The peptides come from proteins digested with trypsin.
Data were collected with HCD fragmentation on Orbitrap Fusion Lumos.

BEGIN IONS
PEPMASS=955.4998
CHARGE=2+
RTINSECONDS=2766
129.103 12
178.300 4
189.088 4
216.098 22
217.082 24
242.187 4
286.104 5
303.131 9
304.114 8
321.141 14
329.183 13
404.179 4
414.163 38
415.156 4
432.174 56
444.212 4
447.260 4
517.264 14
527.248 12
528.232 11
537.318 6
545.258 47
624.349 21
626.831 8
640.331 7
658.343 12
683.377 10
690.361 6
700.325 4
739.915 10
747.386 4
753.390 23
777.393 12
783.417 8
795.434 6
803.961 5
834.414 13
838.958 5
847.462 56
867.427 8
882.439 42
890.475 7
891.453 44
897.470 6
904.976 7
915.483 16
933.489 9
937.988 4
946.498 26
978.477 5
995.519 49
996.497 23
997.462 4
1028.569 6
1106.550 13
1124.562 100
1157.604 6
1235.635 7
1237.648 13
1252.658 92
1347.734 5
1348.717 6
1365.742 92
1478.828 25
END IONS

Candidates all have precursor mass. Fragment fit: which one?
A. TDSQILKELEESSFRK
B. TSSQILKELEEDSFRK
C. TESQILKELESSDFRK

A
b and y ions matched to peaks: 22 for A, 6 for B and 2 for C.

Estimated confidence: firm, 99%
Marked peaks:
1124.562  y9
1365.742  y11
1252.658  y10
432.174  b4
847.462  y14^2
995.519  y8
545.258  b5
882.439  y7
414.163  b4-H2O
946.498  prec-H2O^2
1478.828  y12
217.082  b2
753.390  y6
216.098  internal SQ
624.349  y5
915.483  b8
517.264  a5
1106.550  y9-H2O
329.183  internal SQI
527.248  b5-H2O
129.103  y1-H2O
658.343  b6
528.232  b5-NH3
739.915  y12^2
683.377  y11^2
626.831  y10^2
304.114  b3
1235.635  y10-NH3
640.331  b6-H2O
904.976  y15^2
1028.569  b9
1348.717  y11-NH3
537.318  y4
1157.604  b10
795.434  y13-NH3^2
897.470  b8-H2O
286.104  b3-H2O
1347.734  y11-H2O
444.212  internal DSQI
404.179  a4
242.187  internal LK
189.088  a2